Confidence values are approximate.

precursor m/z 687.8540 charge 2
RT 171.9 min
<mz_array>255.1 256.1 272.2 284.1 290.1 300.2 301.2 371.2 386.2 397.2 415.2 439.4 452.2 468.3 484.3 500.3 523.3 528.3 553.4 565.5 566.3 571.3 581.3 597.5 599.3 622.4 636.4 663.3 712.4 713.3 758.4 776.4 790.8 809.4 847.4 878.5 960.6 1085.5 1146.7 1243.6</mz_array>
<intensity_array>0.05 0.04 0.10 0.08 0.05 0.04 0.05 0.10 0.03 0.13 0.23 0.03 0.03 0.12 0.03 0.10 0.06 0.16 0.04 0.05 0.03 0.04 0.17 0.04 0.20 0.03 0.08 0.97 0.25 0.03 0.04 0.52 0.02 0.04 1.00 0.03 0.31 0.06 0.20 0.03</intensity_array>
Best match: MPWLALPFEDR, 0.99
Mods: none
Monoisotopic mass: 1373.6802 Da
Matched intensity: 84%
Backbone bonds with an ion: 8 of 10
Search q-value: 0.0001
Residues the ladder does not order: F8-E9, D10-R11
Annotation: 847.4 y7 | 663.3 y5 | 776.4 y6 | 960.6 y8 | 712.4 b6 | 415.2 b3 | 599.3 b5 | 1146.7 y9 | 581.3 b5-H2O | 528.3 b4 | 397.2 b3-H2O | 272.2 y2-H2O | 500.3 a4 | 1085.5 b9 | 290.1 y2 | 571.3 a5 | 758.4 y6-H2O | 809.4 b7 | 713.3 b6 13C | 1243.6 y10 | 566.3 y4 | 622.4 y10++

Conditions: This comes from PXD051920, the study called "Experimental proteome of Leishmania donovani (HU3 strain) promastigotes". Sample source (organism): Leishmania donovani. Mid-log promastigotes lysed in SDS/urea buffer; S-Trap trypsin digestion or short-run SDS-PAGE in-gel digestion with trypsin or chymotrypsin; C18 desalting; nanoLC (180 min gradient, C18) on LTQ-Orbitrap Velos Pro, top-20 DDA with dynamic exclusion. Recorded for this sample: strain: HU3; material: promastigote cells; time: mid-logarithmic growth phase; medium: RPMI with 10% fetal bovine serum and hemin. For digestion, trypsin was used. Mass spectrometer: LTQ Orbitrap Velos. Fragment tolerance: 0.5 m/z.